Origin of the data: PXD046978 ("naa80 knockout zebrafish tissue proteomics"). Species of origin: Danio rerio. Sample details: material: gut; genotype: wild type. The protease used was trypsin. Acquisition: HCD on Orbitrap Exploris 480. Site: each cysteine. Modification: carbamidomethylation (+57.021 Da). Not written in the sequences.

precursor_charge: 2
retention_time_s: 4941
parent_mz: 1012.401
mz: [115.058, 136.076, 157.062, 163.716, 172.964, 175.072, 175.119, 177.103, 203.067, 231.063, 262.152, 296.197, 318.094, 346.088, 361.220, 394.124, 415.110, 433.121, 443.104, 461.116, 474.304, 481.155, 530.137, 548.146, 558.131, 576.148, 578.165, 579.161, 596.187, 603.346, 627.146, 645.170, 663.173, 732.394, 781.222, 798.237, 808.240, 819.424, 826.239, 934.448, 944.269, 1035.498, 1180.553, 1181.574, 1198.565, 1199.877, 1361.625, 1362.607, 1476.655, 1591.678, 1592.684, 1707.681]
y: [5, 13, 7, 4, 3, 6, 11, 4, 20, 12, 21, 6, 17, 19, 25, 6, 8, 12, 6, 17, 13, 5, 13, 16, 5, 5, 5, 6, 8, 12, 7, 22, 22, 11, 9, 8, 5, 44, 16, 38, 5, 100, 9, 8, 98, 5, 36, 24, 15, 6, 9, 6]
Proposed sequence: SDDDDDYYTDSEEIVSR
Match confidence: 99%
Close rivals: none
Chemical formula: C82H118N20O40
Calculated monoisotopic mass: 2022.7814 Da
Intensity explained: 82%
Taxon: Danio rerio
Measured neutral mass: 2022.787 Da
Assigned peaks:
m/z 136.076: immonium Y
m/z 175.072: a2
m/z 175.119: y1
m/z 203.067: b2
m/z 231.063: internal DD
m/z 262.152: y2
m/z 318.094: b3
m/z 346.088: internal DDD
m/z 361.220: y3
m/z 394.124: internal DDY
m/z 415.110: b4-H2O
m/z 433.121: b4
m/z 461.116: internal DDDD
m/z 474.304: y4
m/z 530.137: b5-H2O
m/z 548.146: b5
m/z 603.346: y5
m/z 645.170: b6-H2O
m/z 663.173: b6
m/z 732.394: y6
m/z 819.424: y7
m/z 826.239: b7
m/z 934.448: y8
m/z 1035.498: y9
m/z 1180.553: y10-H2O
m/z 1198.565: y10
m/z 1361.625: y11
m/z 1476.655: y12
m/z 1591.678: y13
m/z 1592.684: y13 isotope